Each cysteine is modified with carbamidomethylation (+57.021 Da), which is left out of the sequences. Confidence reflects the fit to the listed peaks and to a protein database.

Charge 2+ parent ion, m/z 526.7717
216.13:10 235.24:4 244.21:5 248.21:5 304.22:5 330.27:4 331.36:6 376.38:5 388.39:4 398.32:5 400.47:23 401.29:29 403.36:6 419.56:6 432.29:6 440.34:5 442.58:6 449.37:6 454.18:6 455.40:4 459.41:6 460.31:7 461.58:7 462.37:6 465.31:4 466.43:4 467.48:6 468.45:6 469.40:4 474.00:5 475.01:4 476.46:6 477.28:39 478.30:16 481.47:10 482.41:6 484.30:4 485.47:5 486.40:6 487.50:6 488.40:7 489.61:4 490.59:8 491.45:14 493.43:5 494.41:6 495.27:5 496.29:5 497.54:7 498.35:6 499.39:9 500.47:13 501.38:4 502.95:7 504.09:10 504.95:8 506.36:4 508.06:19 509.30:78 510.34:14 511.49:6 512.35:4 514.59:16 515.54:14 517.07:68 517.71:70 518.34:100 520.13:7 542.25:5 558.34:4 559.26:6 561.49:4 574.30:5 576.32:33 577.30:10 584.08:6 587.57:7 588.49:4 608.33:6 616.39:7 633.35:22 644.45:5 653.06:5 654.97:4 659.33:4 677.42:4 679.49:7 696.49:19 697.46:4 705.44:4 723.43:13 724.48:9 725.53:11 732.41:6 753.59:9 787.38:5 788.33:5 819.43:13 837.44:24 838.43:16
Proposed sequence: TNNFVTQTK
Probability: 0.99
Modified residues: none
Molecular formula: C45H73N13O16
Monoisotopic mass: 1051.5298 Da
Precursor error: -0.9 ppm
Matched intensity: 24%
Measured neutral mass: 1051.529 Da
Residues whose order the peaks leave open: T1-N2, T8-K9
Fragment assignments:
216.13,b2
248.21,y2
477.28,y4
478.30,y4 13C
517.71,precursor-H2O++
576.32,y5
577.30,y5 13C
659.33,b6-H2O
677.42,b6
705.44,y6-H2O
723.43,y6
787.38,b7-H2O
819.43,y7-H2O
837.44,y7
838.43,y7 13C

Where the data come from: organism=Magallana gigas. Conditions of this sample: material: gill mitochondria; extract: phosphoprotein-enriched mitochondrial proteins. Enzyme: trypsin. Fragment tolerance: 0.5 m/z.